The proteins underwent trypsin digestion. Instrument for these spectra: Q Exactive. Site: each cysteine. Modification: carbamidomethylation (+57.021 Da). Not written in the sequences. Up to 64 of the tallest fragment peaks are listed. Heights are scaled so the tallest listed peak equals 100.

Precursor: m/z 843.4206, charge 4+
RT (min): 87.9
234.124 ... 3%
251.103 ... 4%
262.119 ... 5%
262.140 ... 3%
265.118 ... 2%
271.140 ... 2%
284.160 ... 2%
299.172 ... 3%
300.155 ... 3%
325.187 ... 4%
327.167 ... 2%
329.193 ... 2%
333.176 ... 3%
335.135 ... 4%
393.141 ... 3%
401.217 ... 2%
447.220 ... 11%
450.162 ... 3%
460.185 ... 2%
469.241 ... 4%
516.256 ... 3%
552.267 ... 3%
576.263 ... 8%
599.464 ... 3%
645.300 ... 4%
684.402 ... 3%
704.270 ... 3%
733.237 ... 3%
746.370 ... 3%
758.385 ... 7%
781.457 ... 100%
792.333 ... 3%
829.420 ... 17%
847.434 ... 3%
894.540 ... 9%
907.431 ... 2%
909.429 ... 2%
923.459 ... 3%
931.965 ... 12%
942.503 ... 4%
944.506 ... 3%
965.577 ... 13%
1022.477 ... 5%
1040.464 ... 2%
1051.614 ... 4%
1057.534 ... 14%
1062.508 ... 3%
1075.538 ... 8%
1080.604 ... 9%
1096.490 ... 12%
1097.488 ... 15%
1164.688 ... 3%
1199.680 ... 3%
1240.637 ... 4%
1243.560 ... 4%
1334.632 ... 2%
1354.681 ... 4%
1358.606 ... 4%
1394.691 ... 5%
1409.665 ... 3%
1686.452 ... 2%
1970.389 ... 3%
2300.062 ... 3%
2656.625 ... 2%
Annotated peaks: 262.140 is y2 | 333.176 is y3 | 447.220 is y5 | 576.263 is y6 | 746.370 is y8 | 1022.477 is y10 | 1394.691 is y13 | 931.965 is y18(2+) | 1354.681 is y26(2+) | 847.434 is b8 | 1075.538 is b10 | 1409.665 is b13 | 923.459 is y18-17(2+) | 516.256 is b5-18 | 645.300 is b6-18 | 758.385 is b7-18 | 829.420 is b8-18 | 942.503 is b9-18 | 1057.534 is b10-18 | 1334.632 is b12-18 | 271.140 is int NGV | 300.155 is int ALD | 325.187 is int PLN | 335.135 is int YNG | 393.141 is int DYN | 450.162 is int DYNG | 469.241 is int PLNGS
First choice: EPGLHELALDYNGVPLNGSPFKFEAVEGGADK, 0.90
Modified residues: none
Chemical formula: C152H228N38O49
Monoisotopic mass: 3369.6517 Da
Explained intensity: 36%
Bonds covered: 12 of 31
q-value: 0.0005
Measured neutral mass: 3369.653 Da